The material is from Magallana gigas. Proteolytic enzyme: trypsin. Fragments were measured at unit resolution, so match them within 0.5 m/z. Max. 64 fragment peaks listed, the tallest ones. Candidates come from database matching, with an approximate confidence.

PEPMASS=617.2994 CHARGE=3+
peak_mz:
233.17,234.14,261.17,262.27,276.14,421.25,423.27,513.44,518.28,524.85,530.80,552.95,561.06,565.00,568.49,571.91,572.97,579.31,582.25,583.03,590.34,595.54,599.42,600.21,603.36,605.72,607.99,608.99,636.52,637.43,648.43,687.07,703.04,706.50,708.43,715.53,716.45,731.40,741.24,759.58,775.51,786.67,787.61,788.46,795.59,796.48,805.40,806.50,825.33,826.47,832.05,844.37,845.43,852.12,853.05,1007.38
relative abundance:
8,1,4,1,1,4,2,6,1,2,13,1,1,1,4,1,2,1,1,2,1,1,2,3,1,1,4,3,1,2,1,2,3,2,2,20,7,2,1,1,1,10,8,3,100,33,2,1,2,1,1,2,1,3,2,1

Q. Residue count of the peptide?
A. The peptide has 15 residues.

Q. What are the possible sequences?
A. FIC[Carbamidomethyl]GTMDIHKELEEK (confident, 99%)

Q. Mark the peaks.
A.
mz,ion
513.44,y8++
687.07,y11++
715.53,y12++
795.59,y13++
530.80,y13+++
852.12,y14++
261.17,b2+
421.25,b3+
706.50,y12-H2O++
233.17,a2+
786.67,y13-H2O++ or y13-NH3++

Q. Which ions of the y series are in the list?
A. y8, y11, y12, y13 and y14.